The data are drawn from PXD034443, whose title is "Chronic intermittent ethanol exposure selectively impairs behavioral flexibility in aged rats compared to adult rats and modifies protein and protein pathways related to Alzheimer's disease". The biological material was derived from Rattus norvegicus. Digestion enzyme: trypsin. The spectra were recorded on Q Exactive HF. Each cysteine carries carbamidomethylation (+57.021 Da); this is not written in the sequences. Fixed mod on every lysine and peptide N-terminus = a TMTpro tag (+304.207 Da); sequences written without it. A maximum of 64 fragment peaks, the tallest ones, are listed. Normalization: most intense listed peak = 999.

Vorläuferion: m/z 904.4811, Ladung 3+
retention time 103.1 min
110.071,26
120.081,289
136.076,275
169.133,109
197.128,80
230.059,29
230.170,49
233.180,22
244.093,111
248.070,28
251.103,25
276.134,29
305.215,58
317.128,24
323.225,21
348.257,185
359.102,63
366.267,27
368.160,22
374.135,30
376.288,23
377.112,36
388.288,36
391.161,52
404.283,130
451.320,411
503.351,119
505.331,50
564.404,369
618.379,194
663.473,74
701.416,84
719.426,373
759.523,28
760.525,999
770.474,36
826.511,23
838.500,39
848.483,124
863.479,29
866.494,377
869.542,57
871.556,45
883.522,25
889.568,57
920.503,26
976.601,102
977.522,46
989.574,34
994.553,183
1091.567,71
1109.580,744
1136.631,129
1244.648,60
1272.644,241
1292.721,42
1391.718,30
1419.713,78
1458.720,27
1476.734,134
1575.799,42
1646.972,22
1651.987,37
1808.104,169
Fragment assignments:
* 451.320 = y1
* 564.404 = y2
* 663.473 = y3
* 760.525 = y4
* 889.568 = y5
* 976.601 = y6
* 1136.631 = y7
* 1292.721 = y9
* 404.283 = b1
* 503.351 = b2
* 618.379 = b3
* 719.426 = b4
* 866.494 = b5
* 994.553 = b6
* 1109.580 = b7
* 1272.644 = b8
* 1419.713 = b9
* 1476.734 = b10
* 1575.799 = b11
* 871.556 = y5-H2O
* 701.416 = b4-H2O
* 848.483 = b5-H2O
* 977.522 = b6-NH3
* 1091.567 = b7-H2O
* 1458.720 = b10-H2O
* 376.288 = a1
* 838.500 = a5
* 1244.648 = a8
* 1391.718 = a9
* 169.133 = internal PV-CO
* 197.128 = internal PV
* 230.059 = internal CS-H2O
* 244.093 = internal QD
* 248.070 = internal CS
* 276.134 = internal FQ
* 317.128 = internal GVC
* 359.102 = internal CSE-H2O
* 368.160 = internal YFG
* 377.112 = internal CSE
* 391.161 = internal FQD
* 120.081 = F immonium
* 136.076 = Y immonium
* 305.215 = tag ion
Likeliest peptide: VVDTFQDYFGVCSEPVIK - 99%
Modified residues: only the fixed ones
Share of listed intensity explained: 87%
Cleavages seen: 17 of 17
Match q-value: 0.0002
Protein match: AP-3 complex subunit mu-2 (Ap3m2, P53678)
Protein positions: 86-103
Species: Rattus norvegicus
Measured neutral mass: 2710.421 Da
Order taken from the database: none